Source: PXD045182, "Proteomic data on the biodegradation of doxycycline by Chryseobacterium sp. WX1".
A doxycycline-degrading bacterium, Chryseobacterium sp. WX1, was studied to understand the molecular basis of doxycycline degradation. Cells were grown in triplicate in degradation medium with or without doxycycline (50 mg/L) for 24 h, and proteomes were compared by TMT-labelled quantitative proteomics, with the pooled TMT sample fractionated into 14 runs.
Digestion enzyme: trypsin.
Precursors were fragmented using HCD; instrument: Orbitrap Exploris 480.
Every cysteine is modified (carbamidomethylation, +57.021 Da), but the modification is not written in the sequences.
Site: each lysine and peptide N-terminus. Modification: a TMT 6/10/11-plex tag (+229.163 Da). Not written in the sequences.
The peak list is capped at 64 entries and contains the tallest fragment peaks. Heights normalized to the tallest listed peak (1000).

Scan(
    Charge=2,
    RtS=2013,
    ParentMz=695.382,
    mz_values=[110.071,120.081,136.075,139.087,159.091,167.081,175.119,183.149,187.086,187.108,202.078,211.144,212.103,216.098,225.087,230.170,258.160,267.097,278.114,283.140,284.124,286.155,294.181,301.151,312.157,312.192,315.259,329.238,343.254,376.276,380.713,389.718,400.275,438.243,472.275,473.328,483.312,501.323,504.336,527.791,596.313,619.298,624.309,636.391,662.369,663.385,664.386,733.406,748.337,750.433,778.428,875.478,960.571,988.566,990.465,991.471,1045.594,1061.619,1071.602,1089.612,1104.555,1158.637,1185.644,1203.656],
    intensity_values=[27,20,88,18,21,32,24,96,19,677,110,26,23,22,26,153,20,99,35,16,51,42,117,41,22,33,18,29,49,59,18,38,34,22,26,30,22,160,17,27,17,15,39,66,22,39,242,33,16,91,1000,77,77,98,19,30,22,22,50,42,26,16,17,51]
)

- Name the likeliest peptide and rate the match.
  LGTYNPITNPA (almost certain)

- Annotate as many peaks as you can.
  imm Y 136.075
internal-PI-CO 183.149
y2 187.108
internal-PI 211.144
internal-NP 212.103
internal-TN 216.098
whole tag 230.170
internal-YN 278.114
y3-H2O 283.140
y3-NH3 284.124
internal-PIT-H2O 294.181
y3 301.151
internal-PIT 312.192
a1 315.259
b1 343.254
b2 400.275
a3 473.328
b3-H2O 483.312
b3 501.323
a4 636.391
b4 664.386
a5 750.433
b5 778.428
b6 875.478
a7 960.571
b7 988.566
a8 1061.619
b8-H2O 1071.602
b8 1089.612
b9-H2O 1185.644
b9 1203.656

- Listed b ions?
  b1, b2, b3, b4, b5, b6, b7, b8 and b9.

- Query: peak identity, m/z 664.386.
  You are looking at b4 at m/z 664.386, which corresponds to the first 4 residues (LGTY), charge 1+.

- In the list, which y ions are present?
  y2 and y3.

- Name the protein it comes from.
  Small ribosomal subunit protein bS16 (rpsP, A0A1Z3W3Z2, Chryseobacterium indologenes), residues 37 to 47; it is shared, with other genes numbering 1.